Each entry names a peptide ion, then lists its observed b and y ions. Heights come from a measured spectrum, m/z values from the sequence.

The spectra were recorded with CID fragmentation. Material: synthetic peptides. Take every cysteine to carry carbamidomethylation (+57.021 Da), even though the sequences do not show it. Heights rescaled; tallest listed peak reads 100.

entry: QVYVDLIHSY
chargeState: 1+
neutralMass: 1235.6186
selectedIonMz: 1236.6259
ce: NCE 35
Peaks
391.198 = 1 <b3>
406.172 = 38 <y3>
490.266 = 2 <b4>
519.256 = 13 <y4>
605.293 = 5 <b5>
632.340 = 22 <y5>
718.377 = 24 <b6>
747.367 = 19 <y6>
831.461 = 33 <b7>
846.436 = 7 <y7>
968.520 = 59 <b8>
1009.499 = 22 <y8>
1055.552 = 100 <b9>
1108.567 = 1 <y9>

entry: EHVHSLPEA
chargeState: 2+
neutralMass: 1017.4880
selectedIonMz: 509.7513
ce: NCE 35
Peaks
219.098 = 3 <y2>
267.109 = 2 <b2>
316.150 = 100 <y3>
352.180 = 1 <b6²⁺>
366.177 = 2 <b3>
400.706 = 10 <b7²⁺>
429.234 = 4 <y4>
445.230 = 4 <y8²⁺>
465.227 = 66 <b8²⁺>
503.236 = 3 <b4>
590.268 = 3 <b5>
653.325 = 2 <y6>
703.352 = 58 <b6>
752.394 = 5 <y7>
800.405 = 2 <b7>

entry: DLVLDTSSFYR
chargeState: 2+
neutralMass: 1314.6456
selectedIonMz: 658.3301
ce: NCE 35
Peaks
229.118 = 25 <b2>
328.187 = 54 <b3>
330.161 = 3 <y5²⁺>
338.182 = 14 <y2>
441.271 = 24 <b4>
485.251 = 18 <y3>
494.740 = 3 <y8²⁺>
544.275 = 39 <y9²⁺>
556.298 = 11 <b5>
572.283 = 28 <y4>
600.817 = 12 <y10²⁺>
744.377 = 10 <b7>
760.362 = 26 <y6>
831.409 = 6 <b8>
875.389 = 69 <y7>
978.478 = 6 <b9>
988.473 = 100 <y8>
1087.542 = 21 <y9>
1141.541 = 7 <b10>
1200.626 = 1 <y10>